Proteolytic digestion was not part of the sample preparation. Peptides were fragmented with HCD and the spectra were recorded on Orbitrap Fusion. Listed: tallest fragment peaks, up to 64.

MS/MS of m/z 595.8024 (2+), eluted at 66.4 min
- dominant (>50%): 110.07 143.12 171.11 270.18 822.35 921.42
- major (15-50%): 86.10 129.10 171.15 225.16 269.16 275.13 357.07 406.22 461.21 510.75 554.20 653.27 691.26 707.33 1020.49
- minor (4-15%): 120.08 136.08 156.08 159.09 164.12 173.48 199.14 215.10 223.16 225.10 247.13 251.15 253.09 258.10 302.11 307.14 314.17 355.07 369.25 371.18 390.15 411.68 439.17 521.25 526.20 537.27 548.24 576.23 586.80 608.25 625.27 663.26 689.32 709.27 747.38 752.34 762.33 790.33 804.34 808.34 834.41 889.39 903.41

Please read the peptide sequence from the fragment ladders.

A neutral mass of 1189.590 Da follows from the precursor at m/z 595.8024 with charge 2+.

Reading the y ions from the C-terminus, with water plus a proton (19.018) as the start:
y2 269.16: +250.14 = maybe H + L/I; order not shown
y3 406.22: +137.06 = H
y4 521.25: +115.03 = D
y5 707.33: +186.08 = W
y6 822.35: +115.02 = D
y7 921.42: +99.07 = V
y8 1020.49: +99.07 = V
Taking the last y ion from MH+ leaves 170.11 = maybe A + V, or G + L/I; order not shown

b-ion ladder, read starting at the N-terminus, from a single proton (1.007):
b2 171.11: +170.10 = maybe A + V, or G + L/I; order not shown
b3 270.18: +99.07 = V
b4 369.25: +99.07 = V

Combined: <170.10>VVDWDH<250.14>. These steps give only the mass of each gap.

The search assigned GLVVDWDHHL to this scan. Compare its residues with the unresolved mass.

170.10 = GL (calculated 170.106)
250.14 = HL (calculated 250.143)
Total: 1189.588 Da calculated, 1189.590 Da from the precursor.

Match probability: 0.99
Peaks accounted for: 86.10 L/I immonium, 110.07 H immonium, 143.12 a(2)+, 159.09 W immonium, 171.11 b(2)+, 171.15 int. VV-CO, 199.14 int. VV, 215.10 int. VD, 225.10 int. DH-CO, 247.13 int. HH-CO, 251.15 y(2)-H2O+, 253.09 int. DH, 269.16 y(2)+, 270.18 b(3)+, 275.13 int. HH, 302.11 int. DW, 314.17 int. VVD, 369.25 b(4)+, 390.15 int. DHH, 406.22 y(3)+, 411.68 y(6)++, 439.17 int. WDH, 461.21 y(7)++, 510.75 y(8)++, 521.25 y(4)+, 554.20 int. DWDH, 576.23 int. WDHH, 586.80 precursor-H2O++, 689.32 y(5)-H2O+, 707.33 y(5)+, 804.34 y(6)-H2O+, 822.35 y(6)+, 903.41 y(7)-H2O+, 921.42 y(7)+, 1020.49 y(8)+